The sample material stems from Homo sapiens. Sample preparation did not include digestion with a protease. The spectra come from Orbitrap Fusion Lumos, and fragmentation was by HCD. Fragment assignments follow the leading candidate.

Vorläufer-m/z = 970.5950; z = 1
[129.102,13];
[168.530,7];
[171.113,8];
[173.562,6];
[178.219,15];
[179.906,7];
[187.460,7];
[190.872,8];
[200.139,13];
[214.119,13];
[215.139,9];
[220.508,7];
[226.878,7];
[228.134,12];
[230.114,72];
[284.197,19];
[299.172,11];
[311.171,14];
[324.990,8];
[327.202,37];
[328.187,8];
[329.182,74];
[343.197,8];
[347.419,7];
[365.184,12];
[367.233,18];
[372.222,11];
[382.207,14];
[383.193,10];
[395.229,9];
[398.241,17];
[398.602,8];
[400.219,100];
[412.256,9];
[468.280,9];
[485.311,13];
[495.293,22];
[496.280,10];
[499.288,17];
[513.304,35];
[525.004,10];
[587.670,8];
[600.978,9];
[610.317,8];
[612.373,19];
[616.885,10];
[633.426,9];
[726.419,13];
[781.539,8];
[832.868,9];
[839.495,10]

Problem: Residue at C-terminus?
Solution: L/I = leucine or isoleucine.

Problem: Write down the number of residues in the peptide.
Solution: Residue count: 9.

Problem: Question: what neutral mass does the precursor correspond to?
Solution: Taking the proton mass 1.00728 off the m/z and then multiplying by 1 gives 969.588 Da.

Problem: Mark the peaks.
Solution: 230.114 b2+; 329.182 b3+; 400.219 b4+; 513.304 b5+; 612.373 b6+; 726.419 b7+; 839.495 b8+; 382.207 b4-H2O+; 383.193 b4-NH3+; 495.293 b5-H2O+; 496.280 b5-NH3+; 372.222 a4+; 485.311 a5+; 171.113 internal VA; 200.139 internal QV-CO; 214.119 internal VN; 228.134 internal QV; 284.197 internal VAI; 299.172 internal QVA; 327.202 internal IVN; 398.241 internal AIVN; 412.256 internal QVAI

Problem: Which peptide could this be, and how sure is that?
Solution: TQVAIVNIL
Conf.: high

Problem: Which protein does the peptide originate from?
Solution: Solute carrier family 35 member F5 (SLC35F5, Q8WV83), residues 265 to 273.

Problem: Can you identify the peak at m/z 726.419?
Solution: At m/z 726.419: b7+, corresponding to the first 7 residues (TQVAIVN), charge 1+.

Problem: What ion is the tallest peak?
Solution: At m/z 400.219: b4+, corresponding to the first 4 residues (TQVA), charge 1+.

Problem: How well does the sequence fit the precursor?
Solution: By calculation the m/z is 970.5932, which means an error of +1.9 ppm.